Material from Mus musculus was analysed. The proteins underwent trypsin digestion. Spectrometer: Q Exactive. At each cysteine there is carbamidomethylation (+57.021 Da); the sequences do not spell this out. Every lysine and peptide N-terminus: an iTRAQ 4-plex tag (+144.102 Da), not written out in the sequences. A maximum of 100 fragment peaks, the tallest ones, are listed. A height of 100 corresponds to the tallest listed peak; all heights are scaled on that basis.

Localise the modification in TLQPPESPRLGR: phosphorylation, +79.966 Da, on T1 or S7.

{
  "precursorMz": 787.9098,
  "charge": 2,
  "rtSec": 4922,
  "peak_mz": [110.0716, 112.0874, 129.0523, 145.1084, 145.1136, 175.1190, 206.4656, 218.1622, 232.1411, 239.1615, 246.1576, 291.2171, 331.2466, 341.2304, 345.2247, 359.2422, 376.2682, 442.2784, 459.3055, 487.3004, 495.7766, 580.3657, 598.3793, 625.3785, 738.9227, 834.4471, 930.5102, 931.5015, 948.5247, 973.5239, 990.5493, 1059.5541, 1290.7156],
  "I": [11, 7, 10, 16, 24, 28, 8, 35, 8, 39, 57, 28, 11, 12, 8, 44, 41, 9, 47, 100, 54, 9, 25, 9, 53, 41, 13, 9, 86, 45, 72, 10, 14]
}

A fit to b1 at 246.1576, b2 at 359.2422 and b3 at 487.3004 is obtained with S7 and not with T1. The position is S7, as in TLQPPES[+79.9663]PRLGR.

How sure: 0.99
Ions assigned:
112.0874 → imm R-NH3
145.1084 → intact tag
175.1190 → y1
218.1622 → a1
232.1411 → y2
246.1576 → b1
331.2466 → a2
341.2304 → b2-H2O
345.2247 → y3
359.2422 → b2
459.3055 → a3
487.3004 → b3
495.7766 → y9-H3PO4 2+
598.3793 → y5
738.9227 → parent-H3PO4 2+
990.5493 → y9-H3PO4